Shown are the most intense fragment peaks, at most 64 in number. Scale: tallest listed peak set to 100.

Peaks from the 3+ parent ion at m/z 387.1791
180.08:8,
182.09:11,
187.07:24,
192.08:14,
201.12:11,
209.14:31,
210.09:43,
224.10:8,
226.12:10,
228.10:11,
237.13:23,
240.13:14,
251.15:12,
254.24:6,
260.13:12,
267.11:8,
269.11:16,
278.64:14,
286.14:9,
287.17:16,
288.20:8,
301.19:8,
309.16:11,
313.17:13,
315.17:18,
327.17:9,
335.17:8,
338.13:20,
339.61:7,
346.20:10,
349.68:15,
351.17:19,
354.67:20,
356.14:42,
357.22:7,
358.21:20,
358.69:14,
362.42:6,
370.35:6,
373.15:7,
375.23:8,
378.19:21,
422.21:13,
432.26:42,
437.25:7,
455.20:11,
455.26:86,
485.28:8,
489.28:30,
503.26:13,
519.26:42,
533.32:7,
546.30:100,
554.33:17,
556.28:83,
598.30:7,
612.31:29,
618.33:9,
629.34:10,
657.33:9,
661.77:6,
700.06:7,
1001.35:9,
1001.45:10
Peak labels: 351.17 [y3] | 422.21 [y4] | 519.26 [y5] | 260.13 [y5^2+] | 618.33 [y6] | 378.19 [y7^2+] | 187.07 [b2] | 287.17 [y3-CH4SO] | 358.21 [y4-CH4SO] | 455.26 [y5-CH4SO] | 554.33 [y6-CH4SO] | 346.20 [y7-CH4SO^2+]
Suggested sequence: DASMHVPAGM[Oxidation]K
Certainty: 0.90
Modified residues: oxidation on M10
Molecular formula: C47H78N14O16S2
Theoretical neutral mass: 1158.5162 Da
Error: -0.6 ppm
Bond coverage: 6 of 10
From protein: DNA-directed RNA polymerase subunit beta (rpoB, Q8KG15)
Location: 909-919
Protein's organism: Chlorobaculum tepidum
Neutral mass: 1158.515 Da
Residues the ladder does not order: D1-A2, S3-M4, G9-K11

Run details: This one is from Chlorobaculum tepidum TLS. Sample conditions: material: whole cell lysate; time: 40 hours post incubation. Proteins were cut into peptides with trypsin. Fragmented by HCD.